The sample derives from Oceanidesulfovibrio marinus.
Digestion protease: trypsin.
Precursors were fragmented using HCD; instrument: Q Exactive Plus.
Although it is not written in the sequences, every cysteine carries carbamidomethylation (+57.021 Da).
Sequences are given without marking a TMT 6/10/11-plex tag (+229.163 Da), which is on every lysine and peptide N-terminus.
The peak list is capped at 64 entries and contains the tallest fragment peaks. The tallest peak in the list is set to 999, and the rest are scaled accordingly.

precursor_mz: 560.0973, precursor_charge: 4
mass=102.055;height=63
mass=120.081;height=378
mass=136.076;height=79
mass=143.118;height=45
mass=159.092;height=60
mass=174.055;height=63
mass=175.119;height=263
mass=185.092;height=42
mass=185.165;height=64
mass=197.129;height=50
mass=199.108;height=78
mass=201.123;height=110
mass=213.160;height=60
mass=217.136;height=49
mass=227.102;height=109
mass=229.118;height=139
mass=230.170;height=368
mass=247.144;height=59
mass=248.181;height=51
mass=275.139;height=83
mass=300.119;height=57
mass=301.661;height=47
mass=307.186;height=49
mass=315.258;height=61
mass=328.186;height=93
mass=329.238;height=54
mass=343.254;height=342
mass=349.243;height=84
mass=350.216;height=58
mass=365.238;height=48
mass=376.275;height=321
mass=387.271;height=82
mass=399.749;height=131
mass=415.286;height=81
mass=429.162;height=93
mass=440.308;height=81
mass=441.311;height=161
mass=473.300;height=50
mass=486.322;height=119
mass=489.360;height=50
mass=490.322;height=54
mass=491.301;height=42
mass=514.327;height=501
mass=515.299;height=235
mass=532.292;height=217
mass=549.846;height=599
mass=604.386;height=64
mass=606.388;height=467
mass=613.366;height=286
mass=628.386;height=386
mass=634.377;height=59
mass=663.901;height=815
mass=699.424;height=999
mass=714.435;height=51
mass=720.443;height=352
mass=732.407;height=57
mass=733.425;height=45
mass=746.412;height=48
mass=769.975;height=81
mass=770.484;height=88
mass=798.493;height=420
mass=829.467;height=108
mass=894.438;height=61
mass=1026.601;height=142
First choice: VADLAVLDLAGKPELVR
Conf.: almost certain, 99%
Molecular formula: C96[13C]8H179N23[15N]2O28
Error: +1.8 ppm
Matched intensity: 67%
Bond coverage: 12 of 16
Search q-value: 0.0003
Source protein: DNA mismatch repair protein MutS (mutS, A0A6P1ZJL9)
Location: 219-235
Species: Oceanidesulfovibrio marinus
Observed mass: 2236.360 Da
Stretches of unproven order: A2-D3, G11-K12, P13-E14, L15-V16
Fragment annotation:
  175.119 y1
  387.271 y3
  613.366 y5
  307.186 y5++
  514.327 y7++
  549.846 y8++
  606.388 y9++
  663.901 y10++
  720.443 y11++
  769.975 y12++
  329.238 b1
  515.299 b3
  628.386 b4
  699.424 b5
  798.493 b6
  1026.601 b8
  185.165 internal VL-CO
  199.108 internal PE-CO
  201.123 internal DL-CO
  213.160 internal VL
  227.102 internal PE
  229.118 internal DL
  328.186 internal VLD
  415.286 internal GK
  486.322 internal AGK
  102.055 imm. E
  230.170 intact tag